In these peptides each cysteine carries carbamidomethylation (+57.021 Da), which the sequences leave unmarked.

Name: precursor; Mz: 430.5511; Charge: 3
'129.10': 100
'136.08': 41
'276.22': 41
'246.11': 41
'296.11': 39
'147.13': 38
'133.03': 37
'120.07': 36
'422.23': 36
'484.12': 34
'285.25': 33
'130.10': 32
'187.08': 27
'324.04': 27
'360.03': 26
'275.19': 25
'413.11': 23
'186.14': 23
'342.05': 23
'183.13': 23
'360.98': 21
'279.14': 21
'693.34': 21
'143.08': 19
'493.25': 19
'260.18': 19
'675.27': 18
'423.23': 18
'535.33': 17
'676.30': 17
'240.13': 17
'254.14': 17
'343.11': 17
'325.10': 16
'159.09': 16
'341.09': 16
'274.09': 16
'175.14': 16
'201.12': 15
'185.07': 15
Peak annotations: F immonium = 120.07; y1-18 = 129.10; a1 = 133.03; Y immonium = 136.08; y1 = 147.13; y2 = 275.19; a2 = 296.11; b2 = 324.04; y3 = 422.23; b3 = 484.12; y4 = 535.33; y6 = 693.34
Possible peptides:
1) CYCIGTIFKK (very high, 99%)
Modified residues: only the fixed ones | Calculated monoisotopic mass: 1288.6308 Da | Mass error: +0.5 ppm | Explained intensity: 43% | Cleavages seen: 7 of 9 | Precursor neutral mass: 1288.631 Da | Order not shown by the fragments: C1-Y2, G5-T6

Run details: The sample derives from Plasmodium berghei anka. Sample details: strain: ANKA. Expect fragment mass errors of up to 0.5 m/z.